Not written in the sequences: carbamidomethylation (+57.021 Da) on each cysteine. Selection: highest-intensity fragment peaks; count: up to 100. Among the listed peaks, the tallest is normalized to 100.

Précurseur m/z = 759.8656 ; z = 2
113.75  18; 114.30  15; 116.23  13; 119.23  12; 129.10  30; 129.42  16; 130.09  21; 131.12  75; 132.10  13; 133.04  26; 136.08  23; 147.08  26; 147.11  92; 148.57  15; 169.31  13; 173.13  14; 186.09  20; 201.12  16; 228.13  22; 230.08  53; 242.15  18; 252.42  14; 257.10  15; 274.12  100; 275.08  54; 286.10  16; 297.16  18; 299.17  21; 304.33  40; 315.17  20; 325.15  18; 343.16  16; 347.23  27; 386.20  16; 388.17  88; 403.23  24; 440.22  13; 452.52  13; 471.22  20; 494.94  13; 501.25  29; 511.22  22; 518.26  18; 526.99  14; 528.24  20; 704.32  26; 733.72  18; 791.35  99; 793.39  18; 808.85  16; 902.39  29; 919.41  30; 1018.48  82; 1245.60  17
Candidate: ICNLVQSGEDQGAK (very high, 99%)
Modifications: only the fixed ones | Formula: C61H103N19O24S | Calculated mass: 1517.7144 Da | Error: +1.5 ppm | Share of listed intensity explained: 57% | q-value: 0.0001 | Precursor neutral mass: 1517.717 Da
Identified fragments: 274.12 b2, 791.35 y8, 147.11 y1, 388.17 b3, 1018.48 y10, 275.08 CN internal, 919.41 y9, 129.10 y1-18, 902.39 y9-17, 501.25 b4, 133.04 imm. C(cam), 704.32 y7, 403.23 y4, 228.13 NL internal, 130.09 y1-17, 186.09 QG internal, 315.17 VQS internal, 518.26 y5, 297.16 VQS-18 internal, 1245.60 y12, 201.12 y2-17, 386.20 y4-17

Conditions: Cleavage enzyme: trypsin. Data were collected on Q Exactive.